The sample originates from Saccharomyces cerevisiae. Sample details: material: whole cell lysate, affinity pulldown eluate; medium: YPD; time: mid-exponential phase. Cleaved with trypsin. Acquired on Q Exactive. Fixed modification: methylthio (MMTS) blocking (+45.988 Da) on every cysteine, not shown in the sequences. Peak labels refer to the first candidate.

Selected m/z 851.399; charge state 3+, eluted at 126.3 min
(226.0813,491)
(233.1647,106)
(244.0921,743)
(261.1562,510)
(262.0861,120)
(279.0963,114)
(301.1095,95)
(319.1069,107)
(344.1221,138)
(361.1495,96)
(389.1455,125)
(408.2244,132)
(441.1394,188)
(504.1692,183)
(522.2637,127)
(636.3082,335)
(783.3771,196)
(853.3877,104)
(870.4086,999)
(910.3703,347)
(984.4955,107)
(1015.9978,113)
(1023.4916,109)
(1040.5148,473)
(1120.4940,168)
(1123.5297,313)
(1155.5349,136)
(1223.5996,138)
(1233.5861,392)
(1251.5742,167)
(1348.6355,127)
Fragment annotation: 261.16: y2 +NK; 408.22: y3 +F; 522.26: y4 +N; 636.31: y5 +N; 783.38: y6 +F; 870.41: y7 +S; 1040.51: y9 +GL; 1016.00: y17^2; 244.09: b2 +EN; 853.39: y7-17; 1023.49: y9-17; 226.08: b2-18; 389.15: b3-18; 504.17: b4-18; 910.37: b7-18; 1120.49: b9-18; 1233.59: b10-18; 262.09: int. NM[Oxidation]; 279.10: int. YD; 319.11: int. NM[Oxidation]G
Best candidate: ENYDYSRPLINM[Oxidation]GLSFNNFNK, 90%
Modified residues: oxidation on M12; Chemical formula: C113H166N30O36S; Monoisotopic mass: 2551.1802 Da; Matched intensity: 79%